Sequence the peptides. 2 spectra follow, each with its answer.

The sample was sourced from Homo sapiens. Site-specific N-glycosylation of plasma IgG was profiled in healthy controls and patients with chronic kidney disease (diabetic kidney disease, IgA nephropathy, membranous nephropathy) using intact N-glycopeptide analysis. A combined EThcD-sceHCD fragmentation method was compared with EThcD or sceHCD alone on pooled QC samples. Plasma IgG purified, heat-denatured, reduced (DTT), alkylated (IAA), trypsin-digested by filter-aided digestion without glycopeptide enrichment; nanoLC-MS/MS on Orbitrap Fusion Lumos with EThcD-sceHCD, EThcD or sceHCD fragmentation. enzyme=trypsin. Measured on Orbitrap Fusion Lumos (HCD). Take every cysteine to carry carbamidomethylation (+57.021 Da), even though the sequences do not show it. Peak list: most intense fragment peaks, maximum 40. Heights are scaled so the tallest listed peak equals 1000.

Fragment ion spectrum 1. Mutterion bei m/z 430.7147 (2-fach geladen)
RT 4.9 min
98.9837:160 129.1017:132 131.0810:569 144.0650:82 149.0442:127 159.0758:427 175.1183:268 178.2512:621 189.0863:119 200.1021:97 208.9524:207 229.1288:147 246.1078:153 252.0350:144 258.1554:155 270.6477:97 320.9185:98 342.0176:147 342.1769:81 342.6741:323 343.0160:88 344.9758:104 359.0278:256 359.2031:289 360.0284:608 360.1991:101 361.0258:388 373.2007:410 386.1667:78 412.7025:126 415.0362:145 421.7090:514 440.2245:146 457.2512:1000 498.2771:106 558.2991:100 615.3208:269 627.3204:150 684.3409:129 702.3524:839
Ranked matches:
- SASGTPGQR | 99%
Calculated mass: 859.4148 Da | Intensity explained: 52% | Bonds covered: 6 of 8 | Peptide ends: one end was not made by the enzyme
What each peak is: 175.1183 is y1 | 360.1991 is y3 | 457.2512 is y4 | 229.1288 is y4^2+ | 558.2991 is y5 | 615.3208 is y6 | 702.3524 is y7 | 159.0758 is b2 | 246.1078 is b3 | 440.2245 is y4-NH3 | 270.6477 is y5-H2O^2+ | 684.3409 is y7-H2O | 342.6741 is y7-H2O^2+ | 386.1667 is b5-H2O | 131.0810 is a2 | 421.7090 is prec-H2O^2+

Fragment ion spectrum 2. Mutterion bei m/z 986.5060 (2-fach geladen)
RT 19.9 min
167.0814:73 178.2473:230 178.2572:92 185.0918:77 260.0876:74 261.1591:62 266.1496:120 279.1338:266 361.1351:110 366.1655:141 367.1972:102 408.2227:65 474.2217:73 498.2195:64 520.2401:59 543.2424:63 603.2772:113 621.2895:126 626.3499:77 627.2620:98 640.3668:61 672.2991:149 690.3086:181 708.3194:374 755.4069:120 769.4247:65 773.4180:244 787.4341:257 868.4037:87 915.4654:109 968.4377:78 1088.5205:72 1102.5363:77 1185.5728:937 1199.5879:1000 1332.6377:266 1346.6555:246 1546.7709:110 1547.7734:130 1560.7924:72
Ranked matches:
- NPTVTLFPPSSEELQANK | 90%
Calculated mass: 1970.9949 Da | Intensity explained: 30% | Bonds covered: 4 of 17 | Peptide ends: one end was not made by the enzyme
What each peak is: 1102.5363 is y10 | 1199.5879 is y11 | 1346.6555 is y12 | 1560.7924 is y14 | 626.3499 is b6 | 773.4180 is b7 | 755.4069 is b7-H2O | 498.2195 is int PPSSE | 627.2620 is int PPSSEE